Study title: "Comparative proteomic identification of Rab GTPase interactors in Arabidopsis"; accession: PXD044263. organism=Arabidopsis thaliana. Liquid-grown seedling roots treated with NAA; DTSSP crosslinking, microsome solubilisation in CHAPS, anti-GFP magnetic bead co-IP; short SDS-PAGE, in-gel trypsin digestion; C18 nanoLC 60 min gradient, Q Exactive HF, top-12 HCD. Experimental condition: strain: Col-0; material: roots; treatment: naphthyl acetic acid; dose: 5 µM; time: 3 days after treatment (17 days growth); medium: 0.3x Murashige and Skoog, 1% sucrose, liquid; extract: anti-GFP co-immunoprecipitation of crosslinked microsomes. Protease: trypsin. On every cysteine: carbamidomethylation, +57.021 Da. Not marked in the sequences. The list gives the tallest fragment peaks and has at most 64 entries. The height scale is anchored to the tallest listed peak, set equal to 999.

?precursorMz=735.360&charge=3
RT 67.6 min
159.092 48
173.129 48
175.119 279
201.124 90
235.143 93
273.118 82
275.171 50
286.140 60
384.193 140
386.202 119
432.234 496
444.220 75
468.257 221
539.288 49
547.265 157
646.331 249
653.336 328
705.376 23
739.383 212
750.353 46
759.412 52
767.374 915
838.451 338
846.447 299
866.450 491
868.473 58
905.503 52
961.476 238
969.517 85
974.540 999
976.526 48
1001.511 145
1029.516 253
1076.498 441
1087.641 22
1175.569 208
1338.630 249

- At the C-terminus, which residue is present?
  Arginine, i.e. R.

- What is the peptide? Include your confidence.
  * RPVDANNVYVDDSLVDWAR, very high, 99%

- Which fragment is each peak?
  159.092 (imm. W); 173.129 (int(SL-CO)); 175.119 (y1); 201.124 (int(SL)); 286.140 (int(VDA)); 384.193 (b7++); 432.234 (y3); 468.257 (b4); 539.288 (b5); 547.265 (y4); 646.331 (y5); 653.336 (b6); 739.383 (a7); 750.353 (b7-NH3); 759.412 (y6); 767.374 (b7); 838.451 (a8); 846.447 (y7); 866.450 (b8); 961.476 (y8); 1001.511 (a9); 1029.516 (b9); 1076.498 (y9); 1175.569 (y10); 1338.630 (y11)

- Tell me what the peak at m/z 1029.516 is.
  The peak at m/z 1029.516 is b9: the first 9 residues (RPVDANNVY), charge 1+.